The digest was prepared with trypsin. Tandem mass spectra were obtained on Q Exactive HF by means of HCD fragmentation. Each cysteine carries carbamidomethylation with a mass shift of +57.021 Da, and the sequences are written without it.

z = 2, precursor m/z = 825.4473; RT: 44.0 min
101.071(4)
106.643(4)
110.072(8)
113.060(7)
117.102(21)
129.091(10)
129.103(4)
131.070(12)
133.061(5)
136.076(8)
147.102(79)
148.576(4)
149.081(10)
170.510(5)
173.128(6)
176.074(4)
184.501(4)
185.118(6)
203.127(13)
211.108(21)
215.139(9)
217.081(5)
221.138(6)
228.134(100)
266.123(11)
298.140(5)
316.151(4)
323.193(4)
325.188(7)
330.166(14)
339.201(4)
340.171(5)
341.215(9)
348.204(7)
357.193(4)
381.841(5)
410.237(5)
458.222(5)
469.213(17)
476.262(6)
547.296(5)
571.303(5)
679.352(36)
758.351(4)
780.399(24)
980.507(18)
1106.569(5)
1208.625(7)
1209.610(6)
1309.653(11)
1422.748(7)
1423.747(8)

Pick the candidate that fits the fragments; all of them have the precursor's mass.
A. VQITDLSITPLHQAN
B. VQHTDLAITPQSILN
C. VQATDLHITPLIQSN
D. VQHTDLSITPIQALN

Select A (VQITDLSITPLHQAN). Matching b and y ions: 11 for A, 3 for B, 3 for C and 3 for D.

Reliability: 99%
Assigned peaks:
m/z 133.06: y1
m/z 469.21: y4
m/z 679.35: y6
m/z 780.40: y7
m/z 980.51: y9
m/z 547.30: y10++
m/z 1208.63: y11
m/z 1309.65: y12
m/z 1422.75: y13
m/z 228.13: b2
m/z 341.22: b3
m/z 211.11: b2-NH3
m/z 215.14: int. IT
m/z 217.08: int. TD
m/z 266.12: int. HQ
m/z 298.14: int. DLS-H2O
m/z 316.15: int. DLS
m/z 330.17: int. ITD
m/z 348.20: int. PLH
m/z 458.22: int. QITD
m/z 476.26: int. PLHQ
m/z 101.07: imm(Q)
m/z 110.07: imm(H)
m/z 1423.75: y13 M+1